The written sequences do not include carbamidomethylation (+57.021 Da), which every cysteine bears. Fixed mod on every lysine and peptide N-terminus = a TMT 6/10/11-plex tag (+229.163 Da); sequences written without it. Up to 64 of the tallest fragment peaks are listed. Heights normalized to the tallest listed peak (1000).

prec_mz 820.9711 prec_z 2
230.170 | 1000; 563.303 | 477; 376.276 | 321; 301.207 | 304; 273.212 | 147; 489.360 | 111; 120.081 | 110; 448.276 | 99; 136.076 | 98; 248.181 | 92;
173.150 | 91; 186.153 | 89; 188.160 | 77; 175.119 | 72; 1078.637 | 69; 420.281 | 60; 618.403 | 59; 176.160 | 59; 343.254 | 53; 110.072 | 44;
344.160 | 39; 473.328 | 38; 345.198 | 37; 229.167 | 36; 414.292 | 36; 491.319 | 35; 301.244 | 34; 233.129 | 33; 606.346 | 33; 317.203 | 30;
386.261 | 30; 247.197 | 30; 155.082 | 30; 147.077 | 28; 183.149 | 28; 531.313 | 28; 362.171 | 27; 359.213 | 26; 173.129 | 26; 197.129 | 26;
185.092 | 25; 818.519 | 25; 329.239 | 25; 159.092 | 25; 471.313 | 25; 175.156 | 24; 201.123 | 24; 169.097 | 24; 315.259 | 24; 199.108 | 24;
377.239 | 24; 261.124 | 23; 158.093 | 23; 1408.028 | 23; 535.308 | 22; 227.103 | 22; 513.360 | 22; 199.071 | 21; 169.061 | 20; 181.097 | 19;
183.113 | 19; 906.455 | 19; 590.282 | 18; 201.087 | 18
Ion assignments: 376.276 [y1], 489.360 [y2], 618.403 [y3], 818.519 [y5], 1078.637 [y7], 301.207 [b1], 448.276 [b2], 563.303 [b3], 531.313 [y7-NH3++], 906.455 [b6-H2O], 273.212 [a1], 420.281 [a2], 535.308 [a3], 173.129 [int(TV-CO)], 183.113 [int(TV-H2O)], 201.123 [int(TV)], 233.129 [int(PY-CO)], 261.124 [int(PY)], 344.160 [int(PYT-H2O)], 362.171 [int(PYT)], 590.282 [int(PYTVE)], 120.081 [immonium F], 136.076 [immonium Y], 230.170 [tag ion]
Leading candidate: AFDPYTVEIK, probability 99%
Chemical formula: C72[13C]8H123N13[15N]2O21; Error: +3.0 ppm; Backbone bonds with an ion: 7 of 9; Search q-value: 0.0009; Species: Emiliania huxleyi; Precursor neutral mass: 1639.928 Da; Residues whose order the peaks leave open: P4-Y5, T6-V7

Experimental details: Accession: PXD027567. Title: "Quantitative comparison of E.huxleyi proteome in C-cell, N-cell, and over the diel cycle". Derived from Emiliania huxleyi. Cleavage enzyme: trypsin. Tandem mass spectra were obtained on Q Exactive HF by means of HCD fragmentation.